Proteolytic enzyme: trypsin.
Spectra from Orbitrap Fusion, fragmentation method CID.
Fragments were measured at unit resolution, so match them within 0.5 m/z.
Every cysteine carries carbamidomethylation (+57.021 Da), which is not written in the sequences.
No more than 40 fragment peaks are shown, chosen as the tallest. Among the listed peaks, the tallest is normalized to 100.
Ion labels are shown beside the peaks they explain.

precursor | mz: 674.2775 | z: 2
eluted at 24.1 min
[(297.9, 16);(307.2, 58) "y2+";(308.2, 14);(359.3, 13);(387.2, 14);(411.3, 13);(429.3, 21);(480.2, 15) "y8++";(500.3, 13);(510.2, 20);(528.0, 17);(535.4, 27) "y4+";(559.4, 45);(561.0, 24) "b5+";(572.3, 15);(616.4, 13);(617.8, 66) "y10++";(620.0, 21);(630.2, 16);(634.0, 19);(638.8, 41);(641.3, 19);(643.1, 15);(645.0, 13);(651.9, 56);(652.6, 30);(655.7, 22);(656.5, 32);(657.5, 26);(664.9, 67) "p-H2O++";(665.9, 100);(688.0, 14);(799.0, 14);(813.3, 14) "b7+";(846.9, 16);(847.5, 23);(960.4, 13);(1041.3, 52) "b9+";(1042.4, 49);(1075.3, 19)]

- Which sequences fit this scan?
    LCDGDHDIDCK [0.95]

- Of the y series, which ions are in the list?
  y2, y4, y8 and y10.

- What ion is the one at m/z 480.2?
  m/z 480.2 is due to y8++, that is, the last 8 residues (GDHDIDCK), charge 2+.